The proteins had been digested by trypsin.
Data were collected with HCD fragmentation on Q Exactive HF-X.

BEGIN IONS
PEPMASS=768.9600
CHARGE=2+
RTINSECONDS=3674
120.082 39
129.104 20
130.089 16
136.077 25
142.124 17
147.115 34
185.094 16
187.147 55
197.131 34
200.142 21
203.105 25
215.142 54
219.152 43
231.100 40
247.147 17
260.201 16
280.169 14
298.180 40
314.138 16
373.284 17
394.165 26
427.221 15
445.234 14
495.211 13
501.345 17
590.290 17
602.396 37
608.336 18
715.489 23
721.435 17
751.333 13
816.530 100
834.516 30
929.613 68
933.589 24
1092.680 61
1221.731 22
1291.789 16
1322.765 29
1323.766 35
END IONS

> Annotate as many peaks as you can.
147.12 y1+ +K
260.20 y2+ +L
373.28 y3+ +L
501.35 y4+ +Q
602.40 y5+ +T
816.53 y7+ +TL
929.61 y8+ +I
1092.68 y9+ +Y
1221.73 y10+ +E
1322.77 y11+ +T
215.14 b2+ +IT
445.23 b4+ +TE
129.10 y1-H2O+
130.09 y1-NH3+
197.13 b2-H2O+
298.18 b3-H2O+
427.22 b4-H2O+
590.29 b5-H2O+
187.15 a2+
185.09 int TT-H2O
203.11 int TT
231.10 int TE
394.17 int TEY
495.21 int TTEY
136.08 imm. Y
1323.77 y11+ 13C

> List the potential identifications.
ITTEYITLTQLLK, probability 0.99

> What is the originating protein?
S4 domain-containing protein YaaA (yaaA, A0AB35FYX7, Leuconostoc gelidum), residues 7 to 19 (not unique: other genes encoding it, 2).

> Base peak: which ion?
Peak m/z 816.530 -> y7+: the last 7 residues (TLTQLLK), charge 1+.

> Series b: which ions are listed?
b2 and b4.

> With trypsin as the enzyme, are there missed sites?
No, none.